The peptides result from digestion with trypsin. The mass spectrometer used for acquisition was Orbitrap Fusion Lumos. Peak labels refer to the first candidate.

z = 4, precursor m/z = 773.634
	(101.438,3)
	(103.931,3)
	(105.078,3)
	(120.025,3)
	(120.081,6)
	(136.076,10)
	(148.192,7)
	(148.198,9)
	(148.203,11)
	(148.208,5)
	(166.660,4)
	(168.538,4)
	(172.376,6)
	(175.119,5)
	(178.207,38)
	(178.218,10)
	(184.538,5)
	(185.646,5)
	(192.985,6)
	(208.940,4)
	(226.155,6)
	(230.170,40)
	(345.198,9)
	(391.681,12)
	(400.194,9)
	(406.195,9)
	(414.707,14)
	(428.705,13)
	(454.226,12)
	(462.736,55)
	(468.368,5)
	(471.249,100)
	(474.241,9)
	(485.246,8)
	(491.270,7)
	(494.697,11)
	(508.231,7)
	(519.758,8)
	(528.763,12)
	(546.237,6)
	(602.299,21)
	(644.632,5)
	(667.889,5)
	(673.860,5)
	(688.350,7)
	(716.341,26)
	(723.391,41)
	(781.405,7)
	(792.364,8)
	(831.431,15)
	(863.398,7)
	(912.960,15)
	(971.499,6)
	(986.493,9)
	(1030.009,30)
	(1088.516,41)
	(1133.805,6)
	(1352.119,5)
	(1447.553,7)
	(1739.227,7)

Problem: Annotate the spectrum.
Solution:
| m/z | ion |
|---|---|
| 175.119 | y_1 +R |
| 792.364 | y_6 |
| 863.398 | y_7 +A |
| 1088.516 | y_9 +PQ |
| 723.391 | y_10++ +K[TMT6plex] |
| 831.431 | y_12++ +TD |
| 912.960 | y_13++ +Y |
| 986.493 | y_14++ +F |
| 1030.009 | y_15++ +S |
| 345.198 | b_1 +[TMT6plex]-D |
| 474.241 | b_2 +E |
| 602.299 | b_3 +Q |
| 716.341 | b_4 +N |
| 546.237 | y_4-NH3 |
| 688.350 | a_4 |
| 120.081 | imm F |
| 136.076 | imm Y |
| 230.170 | tag ion |

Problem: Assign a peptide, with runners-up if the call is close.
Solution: [TMT6plex]-DEQNM[Oxidation]GLSFYTDK[TMT6plex]PQATQEQMR 90%